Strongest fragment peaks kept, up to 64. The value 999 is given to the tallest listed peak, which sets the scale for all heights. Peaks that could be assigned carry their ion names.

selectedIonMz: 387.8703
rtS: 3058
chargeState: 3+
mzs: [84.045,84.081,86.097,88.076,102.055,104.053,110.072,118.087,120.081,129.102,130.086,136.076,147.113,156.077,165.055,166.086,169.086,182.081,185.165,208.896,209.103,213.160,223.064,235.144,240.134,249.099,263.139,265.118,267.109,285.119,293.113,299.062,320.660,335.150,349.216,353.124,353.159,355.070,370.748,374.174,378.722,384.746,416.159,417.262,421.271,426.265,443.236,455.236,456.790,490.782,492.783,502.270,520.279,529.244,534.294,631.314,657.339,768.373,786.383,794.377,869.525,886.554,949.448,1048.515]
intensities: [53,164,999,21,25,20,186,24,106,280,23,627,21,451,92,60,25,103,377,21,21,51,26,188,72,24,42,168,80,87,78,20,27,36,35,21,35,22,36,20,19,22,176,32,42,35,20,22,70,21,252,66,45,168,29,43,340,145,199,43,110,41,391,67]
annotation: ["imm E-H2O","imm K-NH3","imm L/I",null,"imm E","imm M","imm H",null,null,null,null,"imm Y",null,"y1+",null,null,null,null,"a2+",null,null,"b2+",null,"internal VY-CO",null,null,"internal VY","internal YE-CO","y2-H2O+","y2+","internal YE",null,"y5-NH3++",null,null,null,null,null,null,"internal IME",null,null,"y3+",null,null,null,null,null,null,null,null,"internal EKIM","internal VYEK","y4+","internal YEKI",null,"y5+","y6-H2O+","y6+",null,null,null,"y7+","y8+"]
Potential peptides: {"IVYEKIMEH": "99%"}
Modified residues: none; Calculated monoisotopic mass: 1160.5900 Da; Precursor mass error: -0.8 ppm; Intensity explained: 73%; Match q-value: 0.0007; Source protein: U5 small nuclear ribonucleoprotein 200 kDa helicase (SNRNP200, O75643); Location: 707-715; Taxon: Homo sapiens

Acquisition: The origin of the sample is Homo sapiens. Recorded for this sample: material: ovarian tumor tissue; clinical group: high-grade serous ovarian carcinoma; extract: MHC class I immunoprecipitated peptides (W6/32). Keep in mind that nobody digested this sample with a protease before measuring it. Which instrument? Q Exactive HF.